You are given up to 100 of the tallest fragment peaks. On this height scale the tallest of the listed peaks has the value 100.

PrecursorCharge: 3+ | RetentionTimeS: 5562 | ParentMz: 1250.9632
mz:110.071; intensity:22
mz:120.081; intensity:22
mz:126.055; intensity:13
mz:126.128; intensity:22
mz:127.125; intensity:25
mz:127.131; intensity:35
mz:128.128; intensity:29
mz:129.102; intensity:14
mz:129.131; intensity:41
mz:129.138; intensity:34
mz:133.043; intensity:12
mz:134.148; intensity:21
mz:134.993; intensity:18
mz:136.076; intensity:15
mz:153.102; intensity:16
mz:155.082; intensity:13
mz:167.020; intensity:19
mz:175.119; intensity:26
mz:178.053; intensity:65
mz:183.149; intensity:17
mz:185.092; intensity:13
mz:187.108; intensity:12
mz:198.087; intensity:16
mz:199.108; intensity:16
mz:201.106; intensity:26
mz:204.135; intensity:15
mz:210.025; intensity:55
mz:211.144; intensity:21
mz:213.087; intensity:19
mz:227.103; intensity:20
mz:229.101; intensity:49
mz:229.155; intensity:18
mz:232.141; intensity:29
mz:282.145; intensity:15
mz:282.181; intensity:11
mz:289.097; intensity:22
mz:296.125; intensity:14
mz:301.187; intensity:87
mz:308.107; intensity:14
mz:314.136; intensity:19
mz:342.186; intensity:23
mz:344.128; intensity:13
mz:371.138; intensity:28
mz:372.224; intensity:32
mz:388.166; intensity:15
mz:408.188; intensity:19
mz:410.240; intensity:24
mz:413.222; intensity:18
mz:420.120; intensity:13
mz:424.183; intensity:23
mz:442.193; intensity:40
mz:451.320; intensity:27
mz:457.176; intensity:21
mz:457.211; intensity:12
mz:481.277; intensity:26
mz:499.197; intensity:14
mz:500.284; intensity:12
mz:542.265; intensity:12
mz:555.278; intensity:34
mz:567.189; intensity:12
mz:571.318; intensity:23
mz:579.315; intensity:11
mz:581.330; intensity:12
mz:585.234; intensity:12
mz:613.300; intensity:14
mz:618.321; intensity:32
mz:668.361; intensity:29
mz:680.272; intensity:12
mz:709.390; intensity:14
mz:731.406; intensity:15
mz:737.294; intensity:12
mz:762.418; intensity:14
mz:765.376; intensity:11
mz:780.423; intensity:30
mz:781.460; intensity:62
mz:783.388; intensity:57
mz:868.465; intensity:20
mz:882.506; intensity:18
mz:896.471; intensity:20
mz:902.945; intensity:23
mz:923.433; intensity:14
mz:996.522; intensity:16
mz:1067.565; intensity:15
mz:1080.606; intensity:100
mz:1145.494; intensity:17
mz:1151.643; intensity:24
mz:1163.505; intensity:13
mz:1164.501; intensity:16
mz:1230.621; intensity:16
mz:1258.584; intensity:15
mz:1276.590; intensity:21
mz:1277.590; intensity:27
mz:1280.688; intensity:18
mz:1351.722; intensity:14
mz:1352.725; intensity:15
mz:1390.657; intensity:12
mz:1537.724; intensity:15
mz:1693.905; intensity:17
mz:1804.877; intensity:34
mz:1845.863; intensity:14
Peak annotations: immonium F (120.08), y1-H2O (129.10), immonium C(cam) (133.04), y2-NH3 (187.11), y2 (204.14), int PLA (282.18), int PES-H2O (296.13), y3 (301.19), b2 (308.11), int PES (314.14), int PML (342.19), int DPM (344.13), y4 (372.22), int PLAQ (410.24), int PMLA (413.22), int C(+57.02)SGD (420.12), int PDTQ (442.19), int LDPM (457.21), int PLAQA (481.28), y5 (500.28), int PMLAE (542.27), int PDTQL (555.28), b5 (567.19), y6 (571.32), int PTTPLA (581.33), int PMLAEA (613.30), int PDTQLL (668.36), b6 (680.27), b7 (737.29), y8 (781.46), y9 (882.51), y11 (1080.61), b11-H2O (1145.49), y12 (1151.64), b11 (1163.51), b11 M+1 (1164.50), b12-H2O (1258.58), b12 (1276.59), b12 M+1 (1277.59), y13 (1280.69), y14 (1351.72), y14 M+1 (1352.73)
Rank 1: FC(+57.02)SGDLGPESILPDTQLLDPMLAEAPTTPLAQAPGK
Assignment confidence: very likely, 90%
Other contenders: nothing close
Mods: carbamidomethylation on C2; Formula: C165H264N40O55S2; Theoretical neutral mass: 3749.8532 Da; Intensity explained: 42%; Protein match: Long-chain fatty acid transport protein 1 (Slc27a1, Q60714); Organism: Mus musculus

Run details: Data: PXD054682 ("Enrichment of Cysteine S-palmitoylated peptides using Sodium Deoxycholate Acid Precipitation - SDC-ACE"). Species in the dataset: Acyrthosiphon pisum and Mus musculus. The sample: material: tissue membrane protein fraction (pooled TMT mix of six tissues); tmt channels: kidney, heart, brain, liver, brown adipose tissue, white adipose tissue (2 replicates each), tissue mixture; extract: SDC-ACE enriched de-palmitoylated peptides; method: TMTpro labelling, high pH RP fractionation, Orbitrap Exploris 480, HCD; fraction: high pH fraction 01. Digestion: trypsin. Dissociation method: HCD.